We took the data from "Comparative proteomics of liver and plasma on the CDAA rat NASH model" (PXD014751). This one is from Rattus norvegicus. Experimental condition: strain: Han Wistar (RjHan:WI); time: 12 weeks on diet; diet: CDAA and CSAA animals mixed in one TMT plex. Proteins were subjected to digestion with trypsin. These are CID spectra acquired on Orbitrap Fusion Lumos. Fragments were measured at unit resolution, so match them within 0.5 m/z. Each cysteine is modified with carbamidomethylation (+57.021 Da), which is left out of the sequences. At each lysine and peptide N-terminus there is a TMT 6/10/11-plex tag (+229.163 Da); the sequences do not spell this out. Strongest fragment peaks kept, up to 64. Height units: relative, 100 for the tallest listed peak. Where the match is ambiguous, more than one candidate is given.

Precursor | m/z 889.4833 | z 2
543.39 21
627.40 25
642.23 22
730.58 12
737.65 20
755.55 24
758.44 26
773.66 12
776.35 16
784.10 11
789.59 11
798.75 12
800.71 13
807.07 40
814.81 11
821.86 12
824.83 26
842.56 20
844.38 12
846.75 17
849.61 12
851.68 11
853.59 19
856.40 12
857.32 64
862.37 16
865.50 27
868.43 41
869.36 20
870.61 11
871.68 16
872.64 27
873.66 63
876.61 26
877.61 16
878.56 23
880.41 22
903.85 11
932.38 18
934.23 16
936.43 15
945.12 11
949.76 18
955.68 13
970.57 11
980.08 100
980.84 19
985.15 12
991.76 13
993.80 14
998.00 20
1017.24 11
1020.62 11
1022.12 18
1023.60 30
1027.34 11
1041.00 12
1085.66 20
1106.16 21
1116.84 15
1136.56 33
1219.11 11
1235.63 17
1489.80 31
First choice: ALEVLSAGGLFSDGGR
Assignment confidence: 99%
Mods: only the fixed ones | Chemical formula: C75[13C]4H129N20[15N]O25 | Calculated mass: 1776.9573 Da | Precursor mass error: -3.0 ppm | Bond coverage: 7 of 15 | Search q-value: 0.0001 | From protein: Fatty-acid amide hydrolase 1 (Faah, P97612) | Position in protein: 371-386 | Species: Rattus norvegicus | Order taken from the database: A1-E3, G9-D13, G14-R16
Assigned peaks:
  543.39 b(3)
  755.55 b(5)
  842.56 b(6)
  865.50 y(9)
  880.41 precursor-H2O^2
  936.43 y(10)
  970.57 b(8)
  1023.60 y(11)
  1136.56 y(12)
  1235.63 y(13)
  1489.80 b(13)